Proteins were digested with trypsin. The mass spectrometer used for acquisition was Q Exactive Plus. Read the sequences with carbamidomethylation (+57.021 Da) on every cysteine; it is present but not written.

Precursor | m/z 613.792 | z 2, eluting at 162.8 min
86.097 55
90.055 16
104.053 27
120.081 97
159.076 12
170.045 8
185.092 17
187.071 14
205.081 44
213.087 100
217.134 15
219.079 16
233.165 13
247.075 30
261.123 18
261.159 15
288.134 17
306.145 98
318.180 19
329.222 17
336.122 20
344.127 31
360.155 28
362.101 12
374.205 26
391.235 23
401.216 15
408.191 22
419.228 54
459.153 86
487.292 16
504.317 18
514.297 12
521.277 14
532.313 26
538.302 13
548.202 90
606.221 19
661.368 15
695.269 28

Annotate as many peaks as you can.
y1+ +A at 90.055, y2+ +D at 205.081, y3+ +M at 336.122, y5+ +PD at 548.202, y6+ +F at 695.269, b2+ +TG at 159.076, b3+ +F at 306.145, b4+ +L at 419.228, b5+ +L at 532.313, y2-H2O+ at 187.071, b3-H2O+ at 288.134, b4-H2O+ at 401.216, b5-H2O+ at 514.297, b6-H2O+ at 661.368, a4+ at 391.235, a5+ at 504.317, int(PD-CO) at 185.092, int(PD) at 213.087, int(DM-CO) at 219.079, int(FL-CO) at 233.165, int(DM) at 247.075, int(FL) at 261.159, int(GFL) at 318.180, int(PDM) at 344.127, int(FPD) at 360.155, int(DMD) at 362.101, int(PDMD) at 459.153, Imm-L/I at 86.097, Imm-M at 104.053, Imm-F at 120.081

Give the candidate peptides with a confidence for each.
* TGFLLFPDMDA: confident, 99%